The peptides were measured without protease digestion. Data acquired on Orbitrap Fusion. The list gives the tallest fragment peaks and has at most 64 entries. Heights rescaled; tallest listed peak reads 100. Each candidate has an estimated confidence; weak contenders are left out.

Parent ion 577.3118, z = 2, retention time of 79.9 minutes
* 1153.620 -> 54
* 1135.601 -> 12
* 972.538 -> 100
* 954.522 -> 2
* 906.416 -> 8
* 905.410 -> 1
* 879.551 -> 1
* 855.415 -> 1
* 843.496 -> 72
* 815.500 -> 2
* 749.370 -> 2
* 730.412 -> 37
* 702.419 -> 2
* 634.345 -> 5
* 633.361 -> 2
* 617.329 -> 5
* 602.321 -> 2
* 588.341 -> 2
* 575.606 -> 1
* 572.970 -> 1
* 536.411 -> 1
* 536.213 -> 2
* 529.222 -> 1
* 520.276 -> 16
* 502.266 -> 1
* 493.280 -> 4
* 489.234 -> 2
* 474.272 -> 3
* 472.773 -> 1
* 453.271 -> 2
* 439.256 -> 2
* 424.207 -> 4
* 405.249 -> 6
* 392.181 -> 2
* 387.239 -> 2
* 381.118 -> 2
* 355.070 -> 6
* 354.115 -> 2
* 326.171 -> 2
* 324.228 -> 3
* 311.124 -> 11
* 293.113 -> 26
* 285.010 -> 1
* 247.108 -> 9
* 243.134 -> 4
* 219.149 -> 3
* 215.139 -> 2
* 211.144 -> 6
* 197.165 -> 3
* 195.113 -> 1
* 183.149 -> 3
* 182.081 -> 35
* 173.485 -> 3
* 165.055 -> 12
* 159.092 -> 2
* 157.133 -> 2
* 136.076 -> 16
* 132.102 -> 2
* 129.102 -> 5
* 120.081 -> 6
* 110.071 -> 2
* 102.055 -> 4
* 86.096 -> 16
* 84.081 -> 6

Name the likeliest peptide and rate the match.
KLYDPLLEY
How sure: 99%

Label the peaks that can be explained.
mz,ion
972.538,b8
843.496,b7
1153.620,prec
730.412,b6
182.081,y1
293.113,y2-H2O
520.276,b4
136.076,imm. Y
86.096,imm. L/I
311.124,y2
405.249,b3
84.081,imm. K-NH3
211.144,int PL
634.345,y5
617.329,b5
102.055,imm. E
243.134,int LE
424.207,y3
183.149,int PL-CO
324.228,int PLL
453.271,int PLLE
387.239,b3-H2O
326.171,int DPL
215.139,int LE-CO
489.234,int LYDP
954.522,b8-H2O
749.370,y6
815.500,a7
702.419,a6
392.181,int LYD
439.256,int DPLL
502.266,b4-H2O